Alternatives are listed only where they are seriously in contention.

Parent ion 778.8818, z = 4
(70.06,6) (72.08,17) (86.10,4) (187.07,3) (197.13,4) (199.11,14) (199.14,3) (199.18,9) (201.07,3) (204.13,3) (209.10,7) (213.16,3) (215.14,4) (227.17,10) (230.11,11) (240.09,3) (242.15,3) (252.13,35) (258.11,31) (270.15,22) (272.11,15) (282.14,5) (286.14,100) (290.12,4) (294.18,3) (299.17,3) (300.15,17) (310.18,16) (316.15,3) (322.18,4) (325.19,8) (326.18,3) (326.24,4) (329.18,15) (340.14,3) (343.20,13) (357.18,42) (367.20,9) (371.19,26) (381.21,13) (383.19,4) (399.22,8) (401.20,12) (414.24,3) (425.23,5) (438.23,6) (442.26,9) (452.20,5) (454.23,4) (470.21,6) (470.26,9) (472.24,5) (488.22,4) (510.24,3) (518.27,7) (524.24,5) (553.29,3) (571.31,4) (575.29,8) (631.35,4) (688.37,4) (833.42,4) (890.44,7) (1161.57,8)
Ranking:
1) VADALTQAVAHMDDLPTAMSALSDLHAYK[+57.0215], 0.15
2) VADALTQAVAHMDDLPTAMSALSDLH[+57.0215]AYK, 0.10
3) VADALTQAVAHMDDLPTAMSALSD[+57.0215]LHAYK, 0.10
The peaks do not settle the modification site.
Precursor neutral mass: 3111.498 Da
Annotated peaks, taking the likeliest candidate: 286.14 b3; 357.18 b4; 258.11 int(ADA); 371.19 int(ADAL); 300.15 int(DAL); 72.08 immonium V; 272.11 int(AMS-H2O); 329.18 a4; 343.20 int(LTQ); 442.26 a5; 470.26 b5; 367.20 y2; 1161.57 y10; 575.29 y4; 325.19 int(LTQ-H2O); 890.44 y7; 70.06 immonium P; 438.23 y3; 86.10 immonium L/I; 688.37 y5; 322.18 int(LHA); 488.22 int(PTAMS); 290.12 int(AMS); 571.31 b6; 204.13 y1; 340.14 int(AHM); 553.29 b6-H2O; 299.17 int(QAV); 316.15 int(LSD); 242.15 int(AVA)

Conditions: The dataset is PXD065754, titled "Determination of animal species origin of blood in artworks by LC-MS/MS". Protease: trypsin. MS/MS acquired on timsTOF HT.